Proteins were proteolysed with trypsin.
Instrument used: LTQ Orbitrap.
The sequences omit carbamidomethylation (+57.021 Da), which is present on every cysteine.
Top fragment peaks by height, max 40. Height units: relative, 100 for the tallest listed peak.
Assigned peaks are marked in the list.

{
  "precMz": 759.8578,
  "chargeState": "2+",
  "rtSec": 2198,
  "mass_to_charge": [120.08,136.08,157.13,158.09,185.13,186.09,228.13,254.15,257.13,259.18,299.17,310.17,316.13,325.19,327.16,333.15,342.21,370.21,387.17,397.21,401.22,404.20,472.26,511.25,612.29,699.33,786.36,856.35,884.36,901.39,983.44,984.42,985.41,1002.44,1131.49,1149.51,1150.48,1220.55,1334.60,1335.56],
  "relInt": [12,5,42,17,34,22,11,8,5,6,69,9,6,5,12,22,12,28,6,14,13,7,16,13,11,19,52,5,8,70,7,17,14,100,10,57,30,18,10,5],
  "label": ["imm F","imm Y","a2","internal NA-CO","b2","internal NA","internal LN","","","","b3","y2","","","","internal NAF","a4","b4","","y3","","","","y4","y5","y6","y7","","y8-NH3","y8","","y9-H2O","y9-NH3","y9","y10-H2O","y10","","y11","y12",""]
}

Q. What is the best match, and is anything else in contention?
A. ALNAFTN(deam)SSTNSYK - 0.99

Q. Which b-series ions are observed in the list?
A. b2, b3 and b4.

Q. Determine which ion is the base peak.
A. The ion at m/z 1002.44 is y9, corresponding to the last 9 residues (TNSSTNSYK), charge 1+.

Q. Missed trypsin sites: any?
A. Zero missed sites.

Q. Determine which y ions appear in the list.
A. y2, y3, y4, y5, y6, y7, y8, y9, y10, y11 and y12.